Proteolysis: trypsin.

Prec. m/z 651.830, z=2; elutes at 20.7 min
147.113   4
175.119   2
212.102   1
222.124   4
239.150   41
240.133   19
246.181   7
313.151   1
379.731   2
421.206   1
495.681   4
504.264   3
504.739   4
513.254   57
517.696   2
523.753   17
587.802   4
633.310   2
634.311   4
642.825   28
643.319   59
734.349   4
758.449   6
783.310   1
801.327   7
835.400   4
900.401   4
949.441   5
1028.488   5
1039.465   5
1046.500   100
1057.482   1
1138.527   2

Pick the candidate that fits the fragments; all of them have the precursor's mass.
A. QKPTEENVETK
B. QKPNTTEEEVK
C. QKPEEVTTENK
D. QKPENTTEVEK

It's B: QKPNTTEEEVK. Matched fragment ions of the b and y series: 5 for A, 11 for B, 5 for C and 6 for D.

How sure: 0.99
Ion assignments: 147.113 (y1), 212.102 (int PN), 239.150 (b2-H2O), 240.133 (b2-NH3), 246.181 (y2), 313.151 (int PNT), 504.264 (y4), 523.753 (y9 2+), 587.802 (y10 2+), 633.310 (y5), 642.825 (precursor-H2O 2+), 643.319 (precursor-NH3 2+), 734.349 (y6), 835.400 (y7), 949.441 (y8), 1028.488 (y9-H2O), 1039.465 (b9-H2O), 1046.500 (y9), 1057.482 (b9), 1138.527 (b10-H2O)